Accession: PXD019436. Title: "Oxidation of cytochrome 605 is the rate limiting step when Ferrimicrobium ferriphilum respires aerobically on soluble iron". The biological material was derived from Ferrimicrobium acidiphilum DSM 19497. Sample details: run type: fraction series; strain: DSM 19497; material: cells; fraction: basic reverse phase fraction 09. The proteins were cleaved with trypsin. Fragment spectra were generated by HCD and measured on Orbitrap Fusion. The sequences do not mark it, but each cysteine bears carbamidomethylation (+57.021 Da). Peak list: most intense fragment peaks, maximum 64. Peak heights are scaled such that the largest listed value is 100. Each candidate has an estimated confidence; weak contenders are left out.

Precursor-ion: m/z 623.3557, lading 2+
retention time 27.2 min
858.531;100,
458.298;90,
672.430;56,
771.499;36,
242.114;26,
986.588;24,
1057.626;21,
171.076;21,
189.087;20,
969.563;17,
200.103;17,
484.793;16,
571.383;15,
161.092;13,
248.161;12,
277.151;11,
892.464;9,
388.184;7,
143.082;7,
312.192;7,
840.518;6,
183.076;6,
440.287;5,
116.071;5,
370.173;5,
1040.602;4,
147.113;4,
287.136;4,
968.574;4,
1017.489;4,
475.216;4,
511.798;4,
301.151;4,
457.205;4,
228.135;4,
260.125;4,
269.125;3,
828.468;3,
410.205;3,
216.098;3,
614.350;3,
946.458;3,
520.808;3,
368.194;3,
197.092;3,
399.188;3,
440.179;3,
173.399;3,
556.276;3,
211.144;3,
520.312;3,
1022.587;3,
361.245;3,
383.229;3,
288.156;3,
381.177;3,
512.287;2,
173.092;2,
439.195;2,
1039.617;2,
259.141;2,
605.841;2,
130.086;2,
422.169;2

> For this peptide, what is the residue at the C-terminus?
Lysine (K)

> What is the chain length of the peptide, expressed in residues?
It contains 12 residues.

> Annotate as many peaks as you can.
130.086 is y1-NH3 | 147.113 is y1 | 161.092 is a2 | 171.076 is b2-H2O | 173.092 is internal TA | 189.087 is b2 | 200.103 is internal AQ | 211.144 is internal LP | 216.098 is internal QS | 242.114 is b3-H2O | 248.161 is y2 | 260.125 is b3 | 269.125 is internal AQS-H2O | 287.136 is internal AQS | 288.156 is internal SVT | 301.151 is internal TAQ | 312.192 is internal TLP | 361.245 is y3 | 370.173 is b4-H2O | 388.184 is b4 | 440.287 is y4-H2O | 457.205 is b5-H2O | 458.298 is y4 | 475.216 is b5 | 484.793 is y9-H2O++ | 520.312 is y10-H2O++ | 520.808 is y10-NH3++ | 556.276 is b6-H2O | 571.383 is y5 | 614.350 is precursor-H2O++ | 672.430 is y6 | 771.499 is y7 | 840.518 is y8-H2O | 858.531 is y8 | 968.574 is y9-H2O | 969.563 is y9-NH3 | 986.588 is y9 | 1039.617 is y10-H2O | 1040.602 is y10-NH3 | 1057.626 is y10

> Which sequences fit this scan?
STAQSVTLPLTK (99%)

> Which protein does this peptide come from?
DUF5666 domain-containing protein (FEAC_27730, A0A0D8FQR7), residues 176 to 187.